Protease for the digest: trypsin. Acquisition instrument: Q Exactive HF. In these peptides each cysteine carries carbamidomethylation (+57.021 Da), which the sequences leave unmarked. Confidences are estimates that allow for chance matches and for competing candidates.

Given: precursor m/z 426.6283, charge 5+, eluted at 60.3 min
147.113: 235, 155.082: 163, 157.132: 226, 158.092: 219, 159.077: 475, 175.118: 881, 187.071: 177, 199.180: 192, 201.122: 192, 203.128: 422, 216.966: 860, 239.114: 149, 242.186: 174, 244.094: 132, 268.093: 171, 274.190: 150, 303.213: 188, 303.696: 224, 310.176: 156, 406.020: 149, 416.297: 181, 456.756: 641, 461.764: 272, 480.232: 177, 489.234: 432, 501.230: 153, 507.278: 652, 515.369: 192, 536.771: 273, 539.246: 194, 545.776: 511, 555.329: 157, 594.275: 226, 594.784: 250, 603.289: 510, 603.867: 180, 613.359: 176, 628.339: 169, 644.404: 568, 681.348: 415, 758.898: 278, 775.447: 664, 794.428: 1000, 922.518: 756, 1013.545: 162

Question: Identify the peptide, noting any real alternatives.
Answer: NADAIKFNELTHMEVLKR
Confidence in the match: 0.99

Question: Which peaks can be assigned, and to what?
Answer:
mz,ion
158.092,a2
175.118,y1
303.213,y2
416.297,y3
456.756,y7++
507.278,y8++
515.369,y4
628.339,y10++
644.404,y5
758.898,y12++
775.447,y6
1013.545,y8

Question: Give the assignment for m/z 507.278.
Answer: m/z 507.278 is labelled y8++, which refers to the last 8 residues (THMEVLKR), charge 2+.